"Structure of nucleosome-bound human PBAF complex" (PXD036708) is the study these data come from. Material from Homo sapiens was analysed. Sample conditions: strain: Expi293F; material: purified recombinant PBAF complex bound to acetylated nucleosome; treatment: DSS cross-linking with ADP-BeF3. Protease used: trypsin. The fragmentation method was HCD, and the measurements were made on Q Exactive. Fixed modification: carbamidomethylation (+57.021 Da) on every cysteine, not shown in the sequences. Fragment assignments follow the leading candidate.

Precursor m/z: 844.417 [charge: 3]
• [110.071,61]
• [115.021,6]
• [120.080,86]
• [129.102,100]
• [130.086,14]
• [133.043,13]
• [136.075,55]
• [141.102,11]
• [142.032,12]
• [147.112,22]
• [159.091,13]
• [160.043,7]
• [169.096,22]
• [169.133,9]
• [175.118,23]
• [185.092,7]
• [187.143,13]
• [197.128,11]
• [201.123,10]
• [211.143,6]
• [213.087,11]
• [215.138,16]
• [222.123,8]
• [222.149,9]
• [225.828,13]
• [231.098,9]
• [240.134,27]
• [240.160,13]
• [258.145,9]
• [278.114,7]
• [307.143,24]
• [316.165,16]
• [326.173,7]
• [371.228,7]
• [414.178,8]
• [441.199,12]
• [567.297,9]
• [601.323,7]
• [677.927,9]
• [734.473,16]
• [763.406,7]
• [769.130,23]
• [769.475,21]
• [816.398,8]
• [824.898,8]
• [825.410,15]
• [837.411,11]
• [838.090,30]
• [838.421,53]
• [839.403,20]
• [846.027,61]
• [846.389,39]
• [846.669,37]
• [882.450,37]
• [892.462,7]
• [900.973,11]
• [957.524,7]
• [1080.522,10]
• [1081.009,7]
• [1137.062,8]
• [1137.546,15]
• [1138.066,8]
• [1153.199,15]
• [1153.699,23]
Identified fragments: y1 at 147.112 | y2 at 307.143 | y4 at 567.297 | y7 at 882.450 | y17++ at 1080.522 | y18++ at 1137.062 | b2 at 258.145 | b3 at 371.228 | b5 at 601.323 | b13++ at 824.898 | y1-H2O at 129.102 | y1-NH3 at 130.086 | b2-H2O at 240.134 | b13-NH3++ at 816.398 | p-H2O+++ at 838.090 | p-NH3+++ at 838.421 | int. PAF at 316.165 | int. FEH at 414.178 | Imm-H at 110.071 | Imm-F at 120.080 | Imm-C(cam) at 133.043 | Imm-Y at 136.075
Hits:
1) EKLTELMFEHYNIPAFFLCK via the M+1 peak | 0.60
2) EKLTELMFEHYN[+0.9840]IPAFFLCK | 0.05
A deamidated peptide is hard to tell from a heavier isotope of the unmodified one.
Precursor neutral mass: 2530.229 Da (M+1 peak)